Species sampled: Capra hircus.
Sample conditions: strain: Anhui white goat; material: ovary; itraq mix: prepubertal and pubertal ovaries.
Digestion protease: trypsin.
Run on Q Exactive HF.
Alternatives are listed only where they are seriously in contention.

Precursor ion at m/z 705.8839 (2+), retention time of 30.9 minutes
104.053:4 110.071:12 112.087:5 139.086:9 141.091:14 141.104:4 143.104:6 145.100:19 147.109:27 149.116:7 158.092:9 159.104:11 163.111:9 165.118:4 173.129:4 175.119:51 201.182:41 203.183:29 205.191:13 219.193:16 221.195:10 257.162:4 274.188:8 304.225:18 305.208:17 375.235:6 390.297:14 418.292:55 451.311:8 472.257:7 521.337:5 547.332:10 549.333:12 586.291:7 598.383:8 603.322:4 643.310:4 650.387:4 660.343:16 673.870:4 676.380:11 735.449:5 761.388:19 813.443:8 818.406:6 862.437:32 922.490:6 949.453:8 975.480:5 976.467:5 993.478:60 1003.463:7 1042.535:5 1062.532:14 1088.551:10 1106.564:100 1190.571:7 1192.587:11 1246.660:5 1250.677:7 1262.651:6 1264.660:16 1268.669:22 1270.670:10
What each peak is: 175.12 -> y1 +R, 274.19 -> y2 +V, 375.24 -> y3 +T, 603.32 -> y5 +NN, 660.34 -> y6 +G, 761.39 -> y7 +T, 862.44 -> y8 +T, 993.48 -> y9 +M, 418.29 -> b1 +(itraq8)-L, 549.33 -> b2 +M, 650.39 -> b3 +T, 922.49 -> b6 +TGN, 158.09 -> y1-NH3, 257.16 -> y2-NH3, 472.26 -> y4-NH3, 586.29 -> y5-NH3, 643.31 -> y6-NH3, 975.48 -> y9-H2O, 976.47 -> y9-NH3, 390.30 -> a1, 521.34 -> a2, 104.05 -> immonium M, 112.09 -> immonium R-NH3
First choice: (itraq8)-LMTTGNNTVR
Match probability: 0.99
Monoisotopic mass: 1409.7604 Da
Mass error: -5.0 ppm
Backbone bonds with an ion: 9 of 9
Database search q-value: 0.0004